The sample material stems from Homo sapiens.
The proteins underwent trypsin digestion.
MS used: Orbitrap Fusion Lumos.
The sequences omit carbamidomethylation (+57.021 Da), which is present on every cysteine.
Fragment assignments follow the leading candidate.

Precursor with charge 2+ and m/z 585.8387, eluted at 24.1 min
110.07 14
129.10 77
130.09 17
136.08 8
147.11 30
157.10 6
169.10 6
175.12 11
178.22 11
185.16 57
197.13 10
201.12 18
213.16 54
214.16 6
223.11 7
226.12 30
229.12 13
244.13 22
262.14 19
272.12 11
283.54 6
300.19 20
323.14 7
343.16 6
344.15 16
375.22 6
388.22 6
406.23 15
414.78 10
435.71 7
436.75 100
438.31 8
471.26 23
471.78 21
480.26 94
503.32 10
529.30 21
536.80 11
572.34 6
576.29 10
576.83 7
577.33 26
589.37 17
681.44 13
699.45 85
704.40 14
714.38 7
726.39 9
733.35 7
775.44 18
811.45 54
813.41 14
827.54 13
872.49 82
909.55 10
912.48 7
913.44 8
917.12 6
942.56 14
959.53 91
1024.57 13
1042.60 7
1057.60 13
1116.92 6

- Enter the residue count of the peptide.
  It has 10 residues.

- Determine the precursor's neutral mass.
  With 1.00728 as the proton mass, (m/z − 1.00728) × 2 = 1169.663 Da.

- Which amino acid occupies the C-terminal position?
  That is lysine (K).

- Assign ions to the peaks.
  y1: 147.11
y2: 262.14
y3: 375.22
y4: 503.32
y6: 699.45
y7: 827.54
y8: 942.56
y8^2+: 471.78
y9: 1057.60
y9^2+: 529.30
b2: 229.12
b3: 344.15
b8: 909.55
b9: 1024.57
y1-H2O: 129.10
y1-NH3: 130.09
y2-H2O: 244.13
y6-H2O: 681.44
a2: 201.12
parent-H2O^2+: 576.83
parent-NH3^2+: 577.33
int. PVKI: 438.31

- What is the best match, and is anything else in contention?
  IDDKPVKIDK - 99%

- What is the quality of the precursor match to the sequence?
  The theoretical value, m/z 585.8401, yields a relative error of -2.3 ppm.

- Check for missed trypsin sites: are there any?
  1, namely after K7.

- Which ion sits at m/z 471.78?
  That peak, m/z 471.78, is y8^2+: the last 8 residues (DKPVKIDK), charge 2+.

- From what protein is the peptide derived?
  Signal peptidase complex subunit 2 (SPCS2, Q15005), residues 41 to 50.